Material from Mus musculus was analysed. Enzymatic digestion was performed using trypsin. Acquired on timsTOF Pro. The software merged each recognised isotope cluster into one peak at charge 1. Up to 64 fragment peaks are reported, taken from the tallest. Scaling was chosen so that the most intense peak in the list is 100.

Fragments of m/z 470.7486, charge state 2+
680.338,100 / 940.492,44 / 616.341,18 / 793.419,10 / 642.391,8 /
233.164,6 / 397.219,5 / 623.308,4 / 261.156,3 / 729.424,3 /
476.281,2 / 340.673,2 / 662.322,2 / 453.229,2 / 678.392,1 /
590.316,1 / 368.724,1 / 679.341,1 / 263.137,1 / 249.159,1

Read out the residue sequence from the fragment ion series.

Precursor: m/z 470.7486; charge: 2+; neutral mass: 939.483 Da.

The y series is read from the C-terminus and starts from water plus a proton (19.018):
y? 476.281: +457.263 = unidentified residues
y? 623.308: +147.027 = M(+15.99)
y? 680.338: +57.030 = G
y? 793.419: +113.081 = L/I
From the end of the y ladder to the whole peptide (MH+): 147.07 = F

b fragments, read from the N-terminus, starting with one proton (1.007):
b2 261.156: +260.149 = a gap that may be F + L/I (this step gives no order)
b? 679.341: +418.185 = unidentified residues
Step from the final b ion to the whole peptide (MH+ - H2O): 243.14 = a gap that may be D + K, or R + S (this step gives no order)

b 679.341 plus y 476.281 differs from the neutral mass plus two protons by 214.12 = a gap that may be L/I + T (this step gives no order)

From these steps alone: FLGM[+15.9949](214.12 Da)(243.14 Da). Read L as L or I.

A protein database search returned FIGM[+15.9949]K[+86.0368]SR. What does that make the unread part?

Gap 214.12 -> K[+86.0368] (214.132)
Gap 243.14 -> SR (243.133)
Total: 939.485 Da calculated, 939.483 Da from the precursor.

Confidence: 0.90
Interpreted peaks: y_3 (476.281); y_4 (623.308); y_5 (680.338); y_5 2+ (340.673); y_6 (793.419); y_6 2+ (397.219); b_2 (261.156); b_5 (679.341); y_5-CH4SO (616.341); y_6-CH4SO (729.424); b_5-NH3 (662.322); a_2 (233.164); precursor (940.492)